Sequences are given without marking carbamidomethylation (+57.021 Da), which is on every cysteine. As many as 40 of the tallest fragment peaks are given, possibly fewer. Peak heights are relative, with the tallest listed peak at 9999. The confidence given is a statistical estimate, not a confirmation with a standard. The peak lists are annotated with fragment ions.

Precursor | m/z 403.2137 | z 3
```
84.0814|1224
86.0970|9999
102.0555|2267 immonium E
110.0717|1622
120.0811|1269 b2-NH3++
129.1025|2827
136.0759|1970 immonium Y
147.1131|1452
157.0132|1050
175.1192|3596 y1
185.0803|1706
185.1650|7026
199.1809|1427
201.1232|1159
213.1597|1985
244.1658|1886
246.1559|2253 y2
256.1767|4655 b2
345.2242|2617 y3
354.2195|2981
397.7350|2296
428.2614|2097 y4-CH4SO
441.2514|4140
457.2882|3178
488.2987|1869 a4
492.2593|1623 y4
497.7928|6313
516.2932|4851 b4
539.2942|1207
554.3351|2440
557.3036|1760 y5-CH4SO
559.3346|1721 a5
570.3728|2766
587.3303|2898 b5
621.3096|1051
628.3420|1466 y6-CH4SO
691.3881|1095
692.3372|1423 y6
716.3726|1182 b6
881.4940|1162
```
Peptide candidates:
1. RVPYAEM[Oxidation]VAR: very strong, 99%
Chemical formula: C52H86N16O15S; Error: +1.1 ppm; Explained intensity: 39%; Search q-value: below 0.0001; Species: Ectocarpus siliculosus; Precursor neutral mass: 1206.619 Da

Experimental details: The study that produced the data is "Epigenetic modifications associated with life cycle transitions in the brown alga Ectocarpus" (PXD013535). Biological source: Ectocarpus siliculosus. Sample conditions: strain: Ec32; material: histones from isolated nuclei; extract: acid-extracted histones, SDS-PAGE gel band, protease digest. Digest: trypsin. Instrument and fragmentation method: Q Exactive HF-X, HCD.